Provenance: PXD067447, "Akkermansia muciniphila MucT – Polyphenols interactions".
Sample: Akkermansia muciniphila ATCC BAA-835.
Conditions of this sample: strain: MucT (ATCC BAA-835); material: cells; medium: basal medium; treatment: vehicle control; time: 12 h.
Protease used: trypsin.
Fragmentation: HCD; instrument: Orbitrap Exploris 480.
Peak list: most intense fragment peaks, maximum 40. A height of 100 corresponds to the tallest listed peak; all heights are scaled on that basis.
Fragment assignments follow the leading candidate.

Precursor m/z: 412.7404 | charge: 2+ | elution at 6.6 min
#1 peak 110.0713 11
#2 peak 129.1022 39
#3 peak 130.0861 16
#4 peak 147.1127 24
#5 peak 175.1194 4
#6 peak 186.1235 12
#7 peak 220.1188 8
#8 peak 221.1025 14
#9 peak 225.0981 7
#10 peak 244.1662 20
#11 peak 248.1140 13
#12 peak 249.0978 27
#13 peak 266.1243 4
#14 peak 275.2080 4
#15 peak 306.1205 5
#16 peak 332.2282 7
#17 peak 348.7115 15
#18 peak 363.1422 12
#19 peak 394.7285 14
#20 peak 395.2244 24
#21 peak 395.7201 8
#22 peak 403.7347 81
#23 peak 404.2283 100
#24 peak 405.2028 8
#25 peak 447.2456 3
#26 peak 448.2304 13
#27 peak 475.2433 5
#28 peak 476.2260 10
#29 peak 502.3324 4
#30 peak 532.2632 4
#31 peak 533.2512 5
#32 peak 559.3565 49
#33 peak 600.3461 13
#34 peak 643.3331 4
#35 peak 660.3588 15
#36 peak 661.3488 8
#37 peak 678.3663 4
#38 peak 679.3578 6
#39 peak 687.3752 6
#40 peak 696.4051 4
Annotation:
147.1127 y1 +K
275.2080 y2 +K
332.2282 y3 +G
502.3324 y5 +GI
559.3565 y6 +G
696.4051 y7 +H
348.7115 y7^2
266.1243 b2 +QH
678.3663 b7
129.1022 y1-H2O
130.0861 y1-NH3
248.1140 b2-H2O
249.0978 b2-NH3
306.1205 b3-NH3
363.1422 b4-NH3
475.2433 b5-H2O
476.2260 b5-NH3
532.2632 b6-H2O
533.2512 b6-NH3
660.3588 b7-H2O
661.3488 b7-NH3
403.7347 p-H2O^2
404.2283 p-NH3^2
186.1235 int. GK
110.0713 immonium H
Possible peptides:
- QHGGIGKK	99%
Mods: none; Precursor mass error: -0.2 ppm; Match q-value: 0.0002; Precursor neutral mass: 823.466 Da